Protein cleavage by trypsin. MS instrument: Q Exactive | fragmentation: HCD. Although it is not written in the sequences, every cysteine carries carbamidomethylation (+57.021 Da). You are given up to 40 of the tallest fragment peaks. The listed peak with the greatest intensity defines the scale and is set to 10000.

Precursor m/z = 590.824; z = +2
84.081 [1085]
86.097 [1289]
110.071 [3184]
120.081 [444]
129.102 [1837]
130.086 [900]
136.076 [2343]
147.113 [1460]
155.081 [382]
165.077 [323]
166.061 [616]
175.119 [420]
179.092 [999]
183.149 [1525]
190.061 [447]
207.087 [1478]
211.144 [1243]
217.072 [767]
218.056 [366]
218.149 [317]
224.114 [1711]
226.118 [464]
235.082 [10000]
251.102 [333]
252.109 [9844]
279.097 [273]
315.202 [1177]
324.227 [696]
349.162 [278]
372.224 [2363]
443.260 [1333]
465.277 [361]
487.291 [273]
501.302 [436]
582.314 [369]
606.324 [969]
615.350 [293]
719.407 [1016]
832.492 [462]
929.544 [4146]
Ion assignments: 147.113 is y1 +K | 218.149 is y2 +A | 315.202 is y3 +P | 372.224 is y4 +G | 443.260 is y5 +A | 606.324 is y6 +Y | 719.407 is y7 +L | 832.492 is y8 +I | 929.544 is y9 +P | 465.277 is y9++ | 252.109 is b2 +NH | 349.162 is b3 +P | 129.102 is y1-H2O | 130.086 is y1-NH3 | 235.082 is b2-NH3 | 224.114 is a2 | 582.314 is parent-NH3++ | 155.081 is int GP | 183.149 is int PI-CO | 211.144 is int PI | 226.118 is int AGP | 324.227 is int PIL | 487.291 is int PILY | 615.350 is int PILYAG | 84.081 is imm. K-NH3 | 86.097 is imm. L/I | 110.071 is imm. H | 136.076 is imm. Y
Candidate peptides:
1. NHPILYAGPAK [0.90]
Modifications: none
Molecular formula: C55H85N15O14
Calculated monoisotopic mass: 1179.6400 Da
Bonds covered: 9 of 10
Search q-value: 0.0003
Neutral mass: 1179.633 Da